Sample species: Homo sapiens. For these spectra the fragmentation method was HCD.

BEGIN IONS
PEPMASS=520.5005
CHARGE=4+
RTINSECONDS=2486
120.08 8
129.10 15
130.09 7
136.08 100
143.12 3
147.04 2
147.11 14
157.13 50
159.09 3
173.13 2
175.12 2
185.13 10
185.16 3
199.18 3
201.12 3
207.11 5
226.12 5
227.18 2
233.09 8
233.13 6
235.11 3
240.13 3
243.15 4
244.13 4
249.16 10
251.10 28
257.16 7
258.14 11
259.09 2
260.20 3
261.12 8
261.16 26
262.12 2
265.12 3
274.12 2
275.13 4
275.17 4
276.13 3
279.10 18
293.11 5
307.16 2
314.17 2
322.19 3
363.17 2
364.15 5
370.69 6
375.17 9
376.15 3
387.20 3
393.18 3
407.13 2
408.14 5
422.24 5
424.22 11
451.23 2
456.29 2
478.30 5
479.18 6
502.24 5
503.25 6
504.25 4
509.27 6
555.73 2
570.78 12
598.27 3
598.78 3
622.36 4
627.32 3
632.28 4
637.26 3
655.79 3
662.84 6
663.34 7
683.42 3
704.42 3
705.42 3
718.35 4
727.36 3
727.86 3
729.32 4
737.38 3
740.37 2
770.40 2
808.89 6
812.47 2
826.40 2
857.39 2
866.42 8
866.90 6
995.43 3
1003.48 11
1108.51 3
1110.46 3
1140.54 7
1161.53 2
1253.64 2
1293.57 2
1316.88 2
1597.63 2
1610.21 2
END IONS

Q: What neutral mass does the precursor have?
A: 2077.973 Da, found by subtracting 1.00728 from the m/z and multiplying the difference by 4.

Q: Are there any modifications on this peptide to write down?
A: The answer is no.

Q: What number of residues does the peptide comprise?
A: The peptide is 17 residues long.

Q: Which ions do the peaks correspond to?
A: y1 +K = 147.11 | y2 +Q = 275.17 | y3 +F = 422.24 | y4 +S = 509.27 | y5 +L = 622.36 | y6 +D = 737.38 | y7 +E = 866.42 | y8 +H = 1003.48 | y8 2+ = 502.24 | y9 +H = 1140.54 | y9 2+ = 570.78 | y10 +I = 1253.64 | y10 2+ = 627.32 | y11 2+ +A = 662.84 | y12 2+ +E = 727.36 | y13 2+ +Y = 808.89 | b2 +AL = 185.13 | b12 2+ = 729.32 | y1-H2O = 129.10 | y1-NH3 = 130.09 | y2-H2O = 257.16 | y2-NH3 = 258.14 | y12-H2O 2+ = 718.35 | y14-H2O 2+ = 857.39 | b10-H2O 2+ = 598.27 | a2 = 157.13 | internal LS-CO = 173.13 | internal LS = 201.12 | internal SF-CO = 207.11 | internal SF = 235.11 | internal YD-CO = 251.10 | internal YE-CO = 265.12 | internal HH = 275.13 | internal FQ = 276.13 | internal YD = 279.10 | internal YE = 293.11 | internal EAI = 314.17 | internal AIH = 322.19 | internal SFQ = 363.17 | internal YEA = 364.15 | internal DYE = 408.14 | internal EAIH = 451.23 | internal DYEA = 479.18 | immonium F = 120.08 | immonium Y = 136.08 | b10-H2O 2+ M+1 = 598.78 | y11 2+ M+1 = 663.34 | y12 2+ M+1 = 727.86

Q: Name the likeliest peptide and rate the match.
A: {"ALYDYEAIHHEDLSFQK": "99%"}

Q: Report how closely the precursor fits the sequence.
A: Error in ppm: -0.8 (calculated m/z 520.5009).

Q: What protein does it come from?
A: Tyrosine-protein kinase HCK (HCK, P08631), residues 85 to 101.